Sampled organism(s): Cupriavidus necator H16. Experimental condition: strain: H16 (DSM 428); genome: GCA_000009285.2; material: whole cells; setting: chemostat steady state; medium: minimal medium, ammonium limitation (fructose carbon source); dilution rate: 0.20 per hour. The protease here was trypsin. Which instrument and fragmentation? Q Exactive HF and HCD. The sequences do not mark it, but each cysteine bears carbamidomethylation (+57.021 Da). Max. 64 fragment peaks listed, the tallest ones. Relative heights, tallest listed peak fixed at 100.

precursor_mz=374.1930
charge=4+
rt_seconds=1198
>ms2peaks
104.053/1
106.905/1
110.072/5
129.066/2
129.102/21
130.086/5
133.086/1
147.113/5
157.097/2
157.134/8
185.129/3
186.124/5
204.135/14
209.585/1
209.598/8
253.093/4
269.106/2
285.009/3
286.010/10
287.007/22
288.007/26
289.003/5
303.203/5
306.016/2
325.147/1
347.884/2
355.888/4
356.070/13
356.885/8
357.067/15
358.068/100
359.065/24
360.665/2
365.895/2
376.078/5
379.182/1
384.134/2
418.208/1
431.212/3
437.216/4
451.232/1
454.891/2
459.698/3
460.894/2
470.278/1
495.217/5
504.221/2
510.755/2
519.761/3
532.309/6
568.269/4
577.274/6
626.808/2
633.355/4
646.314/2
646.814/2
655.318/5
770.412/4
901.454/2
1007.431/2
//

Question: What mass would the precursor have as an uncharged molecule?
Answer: Neutral mass: 1492.743 Da; formula: (m/z − 1.00728) × 4.

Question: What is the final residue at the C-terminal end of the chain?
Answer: K = lysine.

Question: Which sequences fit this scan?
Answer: LAGVDHMHTGTAVGK, high

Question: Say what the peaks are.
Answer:
104.053  Imm-M
110.072  Imm-H
129.102  y1-H2O
130.086  y1-NH3
147.113  y1
157.134  a2
185.129  b2
186.124  y2-H2O
204.135  y2
303.203  y3
384.134  internal-DHM
418.208  y12(3+)
437.216  y13(3+)
451.232  y9(2+)
460.894  y14(3+)
510.755  y10-H2O(2+)
519.761  y10(2+)
532.309  y6
568.269  y11-H2O(2+)
577.274  y11(2+)
626.808  y12(2+)
633.355  y7
646.314  y13-H2O(2+)
646.814  y13-H2O(2+)+i
655.318  y13(2+)
770.412  y8
901.454  y9

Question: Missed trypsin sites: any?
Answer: Missed sites: 0.